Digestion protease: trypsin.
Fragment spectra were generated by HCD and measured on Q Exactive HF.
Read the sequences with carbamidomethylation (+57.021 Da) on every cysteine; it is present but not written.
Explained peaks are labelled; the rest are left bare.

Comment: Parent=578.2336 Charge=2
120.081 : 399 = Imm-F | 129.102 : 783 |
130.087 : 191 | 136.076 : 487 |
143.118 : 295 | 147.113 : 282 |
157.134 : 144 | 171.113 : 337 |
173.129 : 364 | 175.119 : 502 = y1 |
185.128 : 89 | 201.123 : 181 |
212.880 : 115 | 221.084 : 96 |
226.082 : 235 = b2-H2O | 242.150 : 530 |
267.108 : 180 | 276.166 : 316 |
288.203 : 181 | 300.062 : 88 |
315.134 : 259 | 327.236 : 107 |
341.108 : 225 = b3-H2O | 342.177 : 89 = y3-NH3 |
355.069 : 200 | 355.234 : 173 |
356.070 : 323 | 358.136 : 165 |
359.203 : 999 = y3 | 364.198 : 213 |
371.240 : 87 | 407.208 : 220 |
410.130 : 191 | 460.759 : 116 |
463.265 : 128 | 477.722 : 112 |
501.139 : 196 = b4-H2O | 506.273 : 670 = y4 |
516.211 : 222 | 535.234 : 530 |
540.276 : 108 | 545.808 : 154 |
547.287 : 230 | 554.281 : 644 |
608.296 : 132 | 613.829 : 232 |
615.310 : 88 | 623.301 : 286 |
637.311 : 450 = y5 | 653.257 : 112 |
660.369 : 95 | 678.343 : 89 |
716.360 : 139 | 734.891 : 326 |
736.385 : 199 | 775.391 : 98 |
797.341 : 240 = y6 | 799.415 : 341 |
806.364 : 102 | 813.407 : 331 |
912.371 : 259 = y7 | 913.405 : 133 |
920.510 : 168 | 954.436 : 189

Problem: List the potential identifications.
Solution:
1. ENDCMFPSR 99%

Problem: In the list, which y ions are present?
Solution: y1, y3, y4, y5, y6 and y7.

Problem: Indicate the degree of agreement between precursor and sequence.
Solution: Taking 578.2315 as the calculated m/z, the error equals +3.6 ppm.

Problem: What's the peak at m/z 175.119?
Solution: Peak at m/z 175.119, assigned y1: the last residue (R), charge 1+.